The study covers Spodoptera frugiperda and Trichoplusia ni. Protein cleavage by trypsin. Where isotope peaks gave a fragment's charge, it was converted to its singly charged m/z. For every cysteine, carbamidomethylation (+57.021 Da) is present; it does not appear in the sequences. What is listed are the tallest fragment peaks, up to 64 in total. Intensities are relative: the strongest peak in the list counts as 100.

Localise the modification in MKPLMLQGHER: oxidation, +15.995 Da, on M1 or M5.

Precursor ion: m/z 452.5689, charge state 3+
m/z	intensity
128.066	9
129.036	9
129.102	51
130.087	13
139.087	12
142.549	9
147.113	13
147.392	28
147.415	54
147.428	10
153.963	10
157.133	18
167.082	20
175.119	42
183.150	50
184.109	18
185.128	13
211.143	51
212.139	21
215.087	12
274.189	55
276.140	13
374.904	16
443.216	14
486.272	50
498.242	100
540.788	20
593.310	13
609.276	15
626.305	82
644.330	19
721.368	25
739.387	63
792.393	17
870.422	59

Evidence: b4 at 486.272, y9 2+ at 540.788 and y7 at 870.422. Fits M1. Does not fit M5. M(+15.99)KPLMLQGHER, modified at M1.

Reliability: 0.99
Peak identities: [(175.119, "y1"), (183.150, "internal-PL-CO"), (211.143, "internal-PL"), (212.139, "b2-CH4SO"), (276.140, "b2"), (486.272, "b4"), (498.242, "y4"), (540.788, "y9 2+"), (609.276, "y5-NH3"), (626.305, "y5"), (721.368, "y6-H2O"), (739.387, "y6"), (870.422, "y7")]